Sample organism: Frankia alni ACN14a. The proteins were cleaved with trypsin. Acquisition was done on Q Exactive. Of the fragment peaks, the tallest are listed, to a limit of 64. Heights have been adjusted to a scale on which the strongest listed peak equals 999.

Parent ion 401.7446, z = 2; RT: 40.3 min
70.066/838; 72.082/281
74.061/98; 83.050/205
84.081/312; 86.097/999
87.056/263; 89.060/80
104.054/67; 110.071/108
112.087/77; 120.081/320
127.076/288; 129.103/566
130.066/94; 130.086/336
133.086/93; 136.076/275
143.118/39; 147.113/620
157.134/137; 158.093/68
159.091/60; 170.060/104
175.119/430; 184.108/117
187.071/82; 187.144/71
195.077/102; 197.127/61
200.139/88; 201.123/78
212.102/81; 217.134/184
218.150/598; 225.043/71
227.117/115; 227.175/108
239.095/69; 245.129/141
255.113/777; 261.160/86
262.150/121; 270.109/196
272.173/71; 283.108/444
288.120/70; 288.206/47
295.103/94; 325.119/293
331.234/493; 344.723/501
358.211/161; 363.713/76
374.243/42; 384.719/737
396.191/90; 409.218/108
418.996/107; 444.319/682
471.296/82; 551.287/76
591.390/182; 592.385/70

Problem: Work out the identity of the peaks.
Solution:
y1 +K	147.113
y2 +A	218.150
y3 +L	331.234
y4 +L	444.319
y5 +F	591.390
y6++ +P	344.723
b2 +NP	212.102
y1-H2O	129.103
y1-NH3	130.086
y2-H2O	200.139
y2-NH3	201.123
b2-NH3	195.077
a1	87.056
a2	184.108
internal PF-CO	217.134
internal LL	227.175
internal PF	245.129
internal FL	261.160
internal PFL	358.211
internal FLL	374.243
internal PFLL	471.296
immonium P	70.066
immonium K-NH3	84.081
immonium L/I	86.097
immonium F	120.081

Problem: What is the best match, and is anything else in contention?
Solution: NPFLLAK (secure)